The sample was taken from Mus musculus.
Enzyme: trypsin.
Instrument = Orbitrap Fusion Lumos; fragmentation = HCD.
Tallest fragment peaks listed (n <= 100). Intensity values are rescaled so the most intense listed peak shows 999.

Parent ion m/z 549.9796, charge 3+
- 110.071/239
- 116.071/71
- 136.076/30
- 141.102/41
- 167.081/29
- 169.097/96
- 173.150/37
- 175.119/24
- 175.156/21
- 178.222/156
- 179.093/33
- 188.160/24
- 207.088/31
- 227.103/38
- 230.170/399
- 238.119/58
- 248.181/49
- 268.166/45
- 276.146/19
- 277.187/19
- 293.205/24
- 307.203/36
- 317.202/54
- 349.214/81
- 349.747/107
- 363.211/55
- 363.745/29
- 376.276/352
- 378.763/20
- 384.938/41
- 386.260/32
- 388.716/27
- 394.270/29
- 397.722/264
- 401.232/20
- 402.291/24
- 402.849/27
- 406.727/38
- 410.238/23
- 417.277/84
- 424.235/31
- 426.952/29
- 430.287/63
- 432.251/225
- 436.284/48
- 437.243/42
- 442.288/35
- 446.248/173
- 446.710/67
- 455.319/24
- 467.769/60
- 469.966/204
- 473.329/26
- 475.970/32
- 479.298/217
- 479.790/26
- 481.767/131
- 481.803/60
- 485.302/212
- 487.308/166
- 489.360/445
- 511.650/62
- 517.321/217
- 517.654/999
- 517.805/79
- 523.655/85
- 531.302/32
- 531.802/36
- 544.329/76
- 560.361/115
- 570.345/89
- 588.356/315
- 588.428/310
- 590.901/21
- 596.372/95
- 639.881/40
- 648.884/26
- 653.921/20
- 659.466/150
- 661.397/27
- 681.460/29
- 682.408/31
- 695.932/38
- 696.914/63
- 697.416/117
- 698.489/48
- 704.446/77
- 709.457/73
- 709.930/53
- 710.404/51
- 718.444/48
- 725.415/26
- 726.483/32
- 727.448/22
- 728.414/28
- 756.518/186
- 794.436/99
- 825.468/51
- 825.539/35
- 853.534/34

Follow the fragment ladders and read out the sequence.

For the precursor at m/z 549.9796 in charge state 3+, the neutral mass is 1646.917 Da.

y series, read from the C-terminus, beginning at water plus a proton (19.018):
y1 376.276: +357.258 = K(+229.16)
y2 489.360: +113.084 = L/I
y3 588.428: +99.068 = V
y4 659.466: +71.038 = A
y5 756.518: +97.052 = P
From the final y ion to the whole peptide (MH+): 891.41 = an unread stretch

b series read N-terminus first; origin at a proton (1.007):
b1 317.202: +316.195 = S with the terminal +229.16
b2 430.287: +113.085 = L/I
b3 487.308: +57.021 = G
b4 588.356: +101.048 = T
b5 725.415: +137.059 = H

The complement of y 756.518 lies 167.00 from b 725.415: S(+79.97)

We match the spectrum to [TMT6plex]-SLGTHS[Phospho]PAVLK[TMT6plex], calculated mass 1646.916 Da. The steps do not tell L from I, so the letters chosen there are not shown by the ladders.

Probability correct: 99%
Annotation: y2+ 489.360; tag ion 230.170; y1+ 376.276; b4+ 588.356; y3+ 588.428; b6-H3PO4++ 397.722; imm. H 110.071; p-H3PO4+++ 517.321; y5+ 756.518; b7-H3PO4++ 446.248; b3+ 487.308; y4+ 659.466; b8-H3PO4++ 481.767; a5+ 697.416; a4+ 560.361; b6-H3PO4+ 794.436; b4-H2O+ 570.345; b6++ 446.710; b2+ 430.287; y7-H3PO4++ 481.803; b5++ 363.211; b1+ 317.202; PAV internal 268.166; b9-H3PO4++ 13C 531.802; y6-H3PO4+ 825.539; b9-H3PO4++ 531.302; b5+ 725.415; a2+ 402.291; y5++ 378.763